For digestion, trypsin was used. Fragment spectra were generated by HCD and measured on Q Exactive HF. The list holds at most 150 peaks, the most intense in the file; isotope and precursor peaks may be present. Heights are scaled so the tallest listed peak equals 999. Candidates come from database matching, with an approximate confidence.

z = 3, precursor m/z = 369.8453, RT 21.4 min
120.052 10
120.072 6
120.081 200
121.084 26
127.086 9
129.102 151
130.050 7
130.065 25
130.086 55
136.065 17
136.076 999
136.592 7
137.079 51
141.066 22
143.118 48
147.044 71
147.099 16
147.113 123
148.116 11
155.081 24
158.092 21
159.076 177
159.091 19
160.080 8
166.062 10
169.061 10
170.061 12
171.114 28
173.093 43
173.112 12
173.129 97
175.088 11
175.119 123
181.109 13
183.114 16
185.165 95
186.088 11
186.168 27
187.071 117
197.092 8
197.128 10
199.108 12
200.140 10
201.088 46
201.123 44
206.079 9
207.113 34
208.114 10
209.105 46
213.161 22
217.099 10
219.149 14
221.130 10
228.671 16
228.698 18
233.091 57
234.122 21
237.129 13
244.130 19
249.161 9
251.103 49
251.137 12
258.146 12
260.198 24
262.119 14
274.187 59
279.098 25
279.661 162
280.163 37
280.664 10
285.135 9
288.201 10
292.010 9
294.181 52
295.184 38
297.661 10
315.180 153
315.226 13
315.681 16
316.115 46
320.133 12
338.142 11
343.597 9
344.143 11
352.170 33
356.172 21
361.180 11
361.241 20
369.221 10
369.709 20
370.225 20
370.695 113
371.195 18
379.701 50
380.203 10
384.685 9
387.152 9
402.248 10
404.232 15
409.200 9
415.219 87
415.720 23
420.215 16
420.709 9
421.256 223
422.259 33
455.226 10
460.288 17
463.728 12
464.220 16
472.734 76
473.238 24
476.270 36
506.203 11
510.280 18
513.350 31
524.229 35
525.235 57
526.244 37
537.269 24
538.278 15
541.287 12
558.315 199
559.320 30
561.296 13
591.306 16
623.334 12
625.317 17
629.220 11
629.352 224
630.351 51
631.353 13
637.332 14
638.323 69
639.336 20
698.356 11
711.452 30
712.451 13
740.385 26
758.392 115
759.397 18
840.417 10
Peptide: YDAEAHFVR (99%)
Theoretical neutral mass: 1106.5145 Da
Error: -0.4 ppm
Intensity explained: 61%
Bonds covered: 8 of 8
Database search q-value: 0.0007
Residues whose order the peaks leave open: none
Fragment matches:
- imm. Y, 136.076
- y5, 629.352
- y3, 421.256
- imm. F, 120.081
- y4, 558.315
- int. DA-28, 159.076
- y4^2, 279.661
- y5^2, 315.180
- y1, 175.119
- int. DA, 187.071
- y6, 758.392
- y7^2, 415.219
- y8^2, 472.734
- y2, 274.187
- y5 isotope, 630.351
- imm. Y isotope, 137.079
- y6^2, 379.701
- a2, 251.103
- int. AH, 209.105
- int. AE, 201.088
- int. DAE, 316.115
- int. AE-28, 173.093
- y4^2 isotope, 280.163
- y3 isotope, 422.259
- y4 isotope, 559.320
- y6-18, 740.385
- imm. F isotope, 121.084
- b2, 279.098
- y8^2 isotope, 473.238
- y7^2 isotope, 415.720
- y1-17, 158.092
- int. AHF, 356.172
- y6 isotope, 759.397
- y8-17^2, 464.220
- y5^2 isotope, 315.681
- y3-17, 404.232
- y5 2nd isotope, 631.353
- int. AH-28, 181.109
- y8-18^2, 463.728
- y4-17, 541.287
- b6^2, 344.143
- y4^2 2nd isotope, 280.664
- y6^2 isotope, 380.203
- int. HF, 285.135
- int. DAEA, 387.152
- int. DA-28 isotope, 160.080